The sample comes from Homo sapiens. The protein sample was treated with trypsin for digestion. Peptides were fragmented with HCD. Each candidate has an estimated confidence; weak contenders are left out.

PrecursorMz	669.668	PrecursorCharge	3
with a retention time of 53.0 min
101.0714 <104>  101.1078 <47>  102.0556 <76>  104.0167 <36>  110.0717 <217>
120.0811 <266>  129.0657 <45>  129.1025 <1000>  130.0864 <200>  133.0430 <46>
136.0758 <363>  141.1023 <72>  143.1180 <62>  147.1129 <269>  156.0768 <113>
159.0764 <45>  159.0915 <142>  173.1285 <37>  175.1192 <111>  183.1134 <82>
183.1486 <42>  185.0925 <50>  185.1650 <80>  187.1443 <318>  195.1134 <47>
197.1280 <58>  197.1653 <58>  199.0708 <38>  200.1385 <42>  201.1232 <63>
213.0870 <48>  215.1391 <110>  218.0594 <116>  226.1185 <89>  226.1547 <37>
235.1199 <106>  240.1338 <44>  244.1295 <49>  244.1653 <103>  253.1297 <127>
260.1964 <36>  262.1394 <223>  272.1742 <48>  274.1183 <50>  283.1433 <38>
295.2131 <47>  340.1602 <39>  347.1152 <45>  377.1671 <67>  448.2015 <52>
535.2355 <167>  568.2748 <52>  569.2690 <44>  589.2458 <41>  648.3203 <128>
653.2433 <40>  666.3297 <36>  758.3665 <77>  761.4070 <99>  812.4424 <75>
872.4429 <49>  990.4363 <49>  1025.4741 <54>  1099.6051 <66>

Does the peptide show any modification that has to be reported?
Yes. Modification(s): carbamidomethylation on C5.

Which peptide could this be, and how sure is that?
KALWC[Carbamidomethyl]SEDKQILSADDK
ID confidence: 99%
Alternatives: none

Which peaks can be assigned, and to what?
Q immonium at 101.0714, a1 at 101.1078, E immonium at 102.0556, y1-H2O at 129.1025, y1-NH3 at 130.0864, C(cam) immonium at 133.0430, y1 at 147.1129, W immonium at 159.0915, b2-NH3 at 183.1134, b2 at 200.1385, y2-H2O at 244.1295, y2 at 262.1394, b3-H2O at 295.2131, y3 at 377.1671, y4 at 448.2015, y5 at 535.2355, y6 at 648.3203, y7 at 761.4070, y8-NH3 at 872.4429, b8 at 990.4363

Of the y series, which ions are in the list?
y1, y2, y3, y4, y5, y6 and y7.

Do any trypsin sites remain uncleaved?
2 altogether: after K1 and K9.

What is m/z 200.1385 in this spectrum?
The peak at m/z 200.1385 is b2: the first 2 residues (KA), charge 1+.